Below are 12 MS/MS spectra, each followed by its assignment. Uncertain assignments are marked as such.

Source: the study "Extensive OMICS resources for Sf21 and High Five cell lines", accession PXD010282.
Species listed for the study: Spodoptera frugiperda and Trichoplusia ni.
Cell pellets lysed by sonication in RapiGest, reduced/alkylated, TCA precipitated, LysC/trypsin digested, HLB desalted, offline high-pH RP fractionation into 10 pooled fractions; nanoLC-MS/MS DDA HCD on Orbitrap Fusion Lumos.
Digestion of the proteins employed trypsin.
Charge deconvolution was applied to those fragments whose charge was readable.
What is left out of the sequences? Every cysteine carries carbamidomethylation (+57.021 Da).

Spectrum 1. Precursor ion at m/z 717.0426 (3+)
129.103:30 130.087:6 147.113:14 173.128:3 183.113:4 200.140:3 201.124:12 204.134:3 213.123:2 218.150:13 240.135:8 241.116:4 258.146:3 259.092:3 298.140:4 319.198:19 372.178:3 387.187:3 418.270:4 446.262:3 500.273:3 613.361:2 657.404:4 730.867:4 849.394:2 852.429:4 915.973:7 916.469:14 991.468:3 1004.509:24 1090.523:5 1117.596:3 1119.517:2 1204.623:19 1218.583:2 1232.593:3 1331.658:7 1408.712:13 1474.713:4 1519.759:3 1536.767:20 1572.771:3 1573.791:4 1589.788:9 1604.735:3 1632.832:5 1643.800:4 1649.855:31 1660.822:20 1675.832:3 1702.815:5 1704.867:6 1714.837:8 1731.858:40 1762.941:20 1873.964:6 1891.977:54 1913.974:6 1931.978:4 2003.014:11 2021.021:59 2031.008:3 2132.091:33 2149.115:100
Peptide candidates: {"KEELLQTFAREDEAAVTAK": "99%"}
Elemental formula: C93H153N25O33
Explained intensity: 78%
Bonds covered: 13 of 18
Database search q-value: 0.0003
Observed mass: 2148.106 Da
Fragment matches: 147.113: y1, 218.150: y2, 319.198: y3, 418.270: y4, 1408.712: y13, 1536.767: y14, 1649.855: y15, 1762.941: y16, 1891.977: y17, 2021.021: y18, 258.146: b2, 387.187: b3, 500.273: b4, 613.361: b5, 730.867: b12++, 1589.788: b13, 1660.822: b14, 1731.858: b15, 915.973: b16++, 1931.978: b17, 2003.014: b18, 129.103: y1-H2O, 130.087: y1-NH3, 200.140: y2-H2O, 201.124: y2-NH3, 1632.832: y15-NH3, 1873.964: y17-H2O, 240.135: b2-H2O, 241.116: b2-NH3, 1572.771: b13-NH3, 1643.800: b14-NH3, 1714.837: b15-NH3, 1913.974: b17-H2O, 2149.115: prec, 259.092: internal EE, 372.178: internal EEL, 916.469: b16++ M+1

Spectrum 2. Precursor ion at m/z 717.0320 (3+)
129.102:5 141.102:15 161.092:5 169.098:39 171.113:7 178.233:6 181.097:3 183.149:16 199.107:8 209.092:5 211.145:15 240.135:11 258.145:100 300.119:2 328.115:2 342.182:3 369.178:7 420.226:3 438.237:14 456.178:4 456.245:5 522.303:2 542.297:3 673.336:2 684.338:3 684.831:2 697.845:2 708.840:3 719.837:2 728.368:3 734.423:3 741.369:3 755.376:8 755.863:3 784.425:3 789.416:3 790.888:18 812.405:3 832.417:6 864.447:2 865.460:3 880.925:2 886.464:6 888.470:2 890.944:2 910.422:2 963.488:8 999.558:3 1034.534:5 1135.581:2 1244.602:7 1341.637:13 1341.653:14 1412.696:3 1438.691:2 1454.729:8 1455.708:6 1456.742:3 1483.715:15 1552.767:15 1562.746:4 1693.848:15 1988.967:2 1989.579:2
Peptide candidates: {"IPPFSLESKPDDGAPAAPTPAA": "90%"}
Elemental formula: C97H149N23O32
Explained intensity: 41%
Bonds covered: 8 of 21
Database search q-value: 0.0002
Observed mass: 2148.074 Da
Fragment matches: 161.092: y2, 258.145: y3, 456.245: y5, 211.145: b2, 542.297: b5, 784.425: b7, 999.558: b9, 1454.729: b14, 1693.848: b17, 240.135: y3-H2O, 438.237: y5-H2O, 183.149: a2, 328.115: internal PDD, 342.182: internal PPF

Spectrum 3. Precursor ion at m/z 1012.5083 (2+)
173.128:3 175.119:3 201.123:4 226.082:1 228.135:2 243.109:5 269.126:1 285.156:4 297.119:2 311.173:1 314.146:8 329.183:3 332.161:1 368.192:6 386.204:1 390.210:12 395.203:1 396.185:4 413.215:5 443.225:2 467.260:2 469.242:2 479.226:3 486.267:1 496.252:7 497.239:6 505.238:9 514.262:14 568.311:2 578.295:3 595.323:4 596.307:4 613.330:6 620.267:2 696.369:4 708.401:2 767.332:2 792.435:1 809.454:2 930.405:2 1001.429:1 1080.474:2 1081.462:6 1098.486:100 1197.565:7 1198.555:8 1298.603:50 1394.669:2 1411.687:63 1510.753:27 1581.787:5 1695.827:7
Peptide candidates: {"TVQNAVITVPAYFNDSQR as its M+1 isotope": "90%"}
Elemental formula: C89H139N25O29
Explained intensity: 20%
Bonds covered: 8 of 17
Observed mass: 2023.002 Da (M+1 peak)
Fragment matches: 175.119: y1, 390.210: y3, 505.238: y4, 201.123: b2, 329.183: b3, 443.225: b4, 514.262: b5, 613.330: b6, 1080.474: y9-NH3, 311.173: b3-H2O, 496.252: b5-H2O, 497.239: b5-NH3, 595.323: b6-H2O, 596.307: b6-NH3, 708.401: b7-H2O, 809.454: b8-H2O, 173.128: a2, 486.267: a5

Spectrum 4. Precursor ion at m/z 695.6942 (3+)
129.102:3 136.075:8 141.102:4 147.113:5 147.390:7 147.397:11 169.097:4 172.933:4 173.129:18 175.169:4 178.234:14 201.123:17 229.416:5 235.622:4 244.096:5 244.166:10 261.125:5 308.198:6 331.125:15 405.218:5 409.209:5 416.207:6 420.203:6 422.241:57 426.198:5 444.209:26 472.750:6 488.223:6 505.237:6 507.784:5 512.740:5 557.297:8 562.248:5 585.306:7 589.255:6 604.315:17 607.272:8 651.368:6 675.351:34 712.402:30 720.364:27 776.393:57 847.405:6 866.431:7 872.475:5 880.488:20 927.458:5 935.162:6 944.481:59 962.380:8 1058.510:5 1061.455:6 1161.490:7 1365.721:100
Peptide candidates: {"ISDGAIYPPLNPATAVM[Oxidation]NPK": "99%"}
Elemental formula: C93H149N23O29S
Explained intensity: 78%
Bonds covered: 12 of 19
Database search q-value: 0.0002
Observed mass: 2084.061 Da
Fragment matches: 147.113: y1, 244.166: y2, 505.237: y4, 604.315: y5, 675.351: y6, 776.393: y7, 944.481: y9, 472.750: y9++, 1058.510: y10, 1365.721: y13, 201.123: b2, 444.209: b5, 557.297: b6, 720.364: b7, 129.102: y1-H2O, 488.223: y4-NH3, 712.402: y7-CH4SO, 880.488: y9-CH4SO, 927.458: y9-NH3, 426.198: b5-H2O, 173.129: a2, 141.102: internal PA-CO, 169.097: internal PA, 261.125: internal YP, 308.198: internal PPL, 331.125: internal SDGA, 422.241: internal PPLN, 136.075: Imm-Y

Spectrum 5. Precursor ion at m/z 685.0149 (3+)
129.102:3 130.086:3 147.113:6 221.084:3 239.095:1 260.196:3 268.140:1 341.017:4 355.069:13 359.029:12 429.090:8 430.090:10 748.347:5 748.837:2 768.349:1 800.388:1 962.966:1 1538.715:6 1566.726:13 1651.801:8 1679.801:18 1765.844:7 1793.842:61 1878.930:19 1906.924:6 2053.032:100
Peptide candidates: {"[Gln->pyro-Glu]-QRLEEEANEREQALNIK": "90%"}
Elemental formula: C85H141N27O32
Explained intensity: 82%
Bonds covered: 7 of 16
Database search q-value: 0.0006
Observed mass: 2052.023 Da
Fragment matches: 147.113: y1, 260.196: y2, 268.140: b2, 768.349: b6, 748.347: b12++, 1566.726: b13, 1679.801: b14, 1793.842: b15, 1906.924: b16, 129.102: y1-H2O, 130.086: y1-NH3, 1538.715: a13, 1651.801: a14, 1765.844: a15, 1878.930: a16, 2053.032: prec

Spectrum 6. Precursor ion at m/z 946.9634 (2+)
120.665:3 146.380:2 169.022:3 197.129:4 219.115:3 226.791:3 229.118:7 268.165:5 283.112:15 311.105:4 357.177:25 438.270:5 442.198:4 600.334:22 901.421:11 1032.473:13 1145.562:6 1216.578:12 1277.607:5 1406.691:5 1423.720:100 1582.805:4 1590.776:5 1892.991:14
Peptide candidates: {"M[Oxidation]YPVAVAIMGEDPNLEK": "90%"}
Elemental formula: C83H133N19O27S2
Explained intensity: 44%
Bonds covered: 6 of 16
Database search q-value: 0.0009
Observed mass: 1891.912 Da
Fragment matches: 600.334: y5, 901.421: y8, 1032.473: y9, 1145.562: y10, 1216.578: y11, 1582.805: y15, 311.105: b2, 283.112: a2, 268.165: internal PVA, 357.177: internal NLE, 438.270: internal PVAVA

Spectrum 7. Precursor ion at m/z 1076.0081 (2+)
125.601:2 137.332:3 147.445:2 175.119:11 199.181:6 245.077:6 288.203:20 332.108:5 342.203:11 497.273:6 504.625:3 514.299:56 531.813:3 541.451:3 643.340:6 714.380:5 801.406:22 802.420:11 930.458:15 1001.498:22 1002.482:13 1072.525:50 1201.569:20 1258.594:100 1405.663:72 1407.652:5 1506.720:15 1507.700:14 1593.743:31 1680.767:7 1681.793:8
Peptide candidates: {"LLDESSTFGEAAESAEPELR": "99%"}
Elemental formula: C91H143N23O37
Explained intensity: 88%
Bonds covered: 16 of 19
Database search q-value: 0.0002
Observed mass: 2150.002 Da
Fragment matches: 175.119: y1, 288.203: y2, 514.299: y4, 643.340: y5, 714.380: y6, 801.406: y7, 930.458: y8, 1001.498: y9, 1072.525: y10, 1201.569: y11, 1258.594: y12, 1405.663: y13, 1506.720: y14, 1593.743: y15, 1680.767: y16, 342.203: b3, 497.273: y4-NH3, 199.181: a2, 245.077: internal DE, 332.108: internal DES

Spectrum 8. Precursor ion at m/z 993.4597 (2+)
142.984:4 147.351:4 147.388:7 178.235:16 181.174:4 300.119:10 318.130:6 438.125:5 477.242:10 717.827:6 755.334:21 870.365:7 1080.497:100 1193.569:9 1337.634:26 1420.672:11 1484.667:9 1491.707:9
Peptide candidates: {"STELAM[Oxidation]GSLPIDYDQSSR": "90%"}
Elemental formula: C82H132N22O33S
Explained intensity: 82%
Bonds covered: 8 of 17
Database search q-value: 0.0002
Observed mass: 1984.905 Da
Fragment matches: 477.242: y4, 755.334: y6, 870.365: y7, 1080.497: y9, 1193.569: y10, 1337.634: y12, 1484.667: y13, 318.130: b3, 1420.672: y13-CH4SO, 1491.707: y14-CH4SO, 300.119: b3-H2O

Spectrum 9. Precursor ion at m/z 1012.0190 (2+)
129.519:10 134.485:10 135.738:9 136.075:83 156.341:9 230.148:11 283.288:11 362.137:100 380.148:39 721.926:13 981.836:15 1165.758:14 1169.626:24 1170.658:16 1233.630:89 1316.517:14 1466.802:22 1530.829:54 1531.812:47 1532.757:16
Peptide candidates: {"DTYIPSIPTIVM[Oxidation]TEPTKT": "60%"}
Observed mass: 2022.023 Da
Fragment matches: 1233.630: y11, 1530.829: y14, 380.148: b3, 230.148: y2-H2O, 1466.802: y14-CH4SO, 362.137: b3-H2O, 136.075: Imm-Y

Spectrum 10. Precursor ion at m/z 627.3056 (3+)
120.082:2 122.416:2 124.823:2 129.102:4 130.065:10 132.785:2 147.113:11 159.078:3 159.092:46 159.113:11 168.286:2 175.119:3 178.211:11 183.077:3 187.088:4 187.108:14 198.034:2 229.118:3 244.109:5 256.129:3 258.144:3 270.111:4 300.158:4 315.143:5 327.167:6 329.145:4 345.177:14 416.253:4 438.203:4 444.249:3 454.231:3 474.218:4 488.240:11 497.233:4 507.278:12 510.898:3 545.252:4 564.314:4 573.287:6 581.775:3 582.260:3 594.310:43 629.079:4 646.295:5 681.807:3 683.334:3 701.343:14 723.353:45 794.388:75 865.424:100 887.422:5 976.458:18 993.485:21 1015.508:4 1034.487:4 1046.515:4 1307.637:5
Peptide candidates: {"VSSAVEAGWQAAESSSSVK": "99%"}
Elemental formula: C79H126N22O31
Explained intensity: 82%
Bonds covered: 12 of 18
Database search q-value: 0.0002
Observed mass: 1878.895 Da
Fragment matches: 147.113: y1, 507.278: y5, 594.310: y6, 723.353: y7, 794.388: y8, 865.424: y9, 993.485: y10, 1307.637: y13, 187.108: b2, 345.177: b4, 444.249: b5, 573.287: b6, 701.343: b8, 887.422: b9, 129.102: y1-H2O, 976.458: y10-NH3, 488.240: y10-H2O++, 581.775: y11-NH3++, 256.129: b3-H2O, 327.167: b4-H2O, 683.334: b8-H2O, 159.113: a2, 416.253: a5, 159.078: internal SA, 229.118: internal VE, 244.109: internal GW, 258.144: internal SAV, 300.158: internal AVE, 315.143: internal WQ, 159.092: Imm-W

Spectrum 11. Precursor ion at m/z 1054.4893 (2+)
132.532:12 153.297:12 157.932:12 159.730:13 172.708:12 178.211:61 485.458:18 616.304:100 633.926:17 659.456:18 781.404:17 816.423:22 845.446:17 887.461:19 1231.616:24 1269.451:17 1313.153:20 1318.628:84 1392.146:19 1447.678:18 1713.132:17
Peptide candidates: {"TMQTAQESGTWASLPSQER": "90%"}
Elemental formula: C87H138N26O33S
Explained intensity: 49%
Bonds covered: 6 of 18
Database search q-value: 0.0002
Observed mass: 2106.964 Da
Fragment matches: 616.304: y5, 816.423: y7, 887.461: y8, 1231.616: y11, 1318.628: y12, 1447.678: y13

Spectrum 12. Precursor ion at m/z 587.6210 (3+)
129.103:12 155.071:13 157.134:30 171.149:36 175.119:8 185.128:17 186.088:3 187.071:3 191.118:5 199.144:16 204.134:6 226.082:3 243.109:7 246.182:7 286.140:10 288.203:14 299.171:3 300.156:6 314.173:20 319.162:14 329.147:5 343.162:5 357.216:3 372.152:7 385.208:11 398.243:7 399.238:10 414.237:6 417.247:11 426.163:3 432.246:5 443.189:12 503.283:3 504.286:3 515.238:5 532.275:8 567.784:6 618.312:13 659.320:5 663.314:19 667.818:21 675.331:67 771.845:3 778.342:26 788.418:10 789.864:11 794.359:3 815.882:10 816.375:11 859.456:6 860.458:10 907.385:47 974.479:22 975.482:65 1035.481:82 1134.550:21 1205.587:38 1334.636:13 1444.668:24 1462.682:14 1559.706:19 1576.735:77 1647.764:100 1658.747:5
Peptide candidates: {"LANQEAVKEDMDELR": "99%"}
Elemental formula: C72H121N21O28S
Explained intensity: 61%
Bonds covered: 14 of 14
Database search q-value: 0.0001
Observed mass: 1759.841 Da
Fragment matches: 175.119: y1, 288.203: y2, 417.247: y3, 532.275: y4, 663.314: y5, 778.342: y6, 907.385: y7, 1035.481: y8, 1134.550: y9, 567.784: y9++, 1205.587: y10, 1334.636: y11, 667.818: y11++, 1462.682: y12, 1576.735: y13, 1647.764: y14, 185.128: b2, 299.171: b3, 399.238: y3-H2O, 1444.668: y12-H2O, 1559.706: y13-NH3, 815.882: y14-NH3++, 157.134: a2, 186.088: internal AN, 243.109: internal NQ, 300.156: internal EAV, 329.147: internal QEA, 357.216: internal VKE, 372.152: internal NQE, 443.189: internal ANQE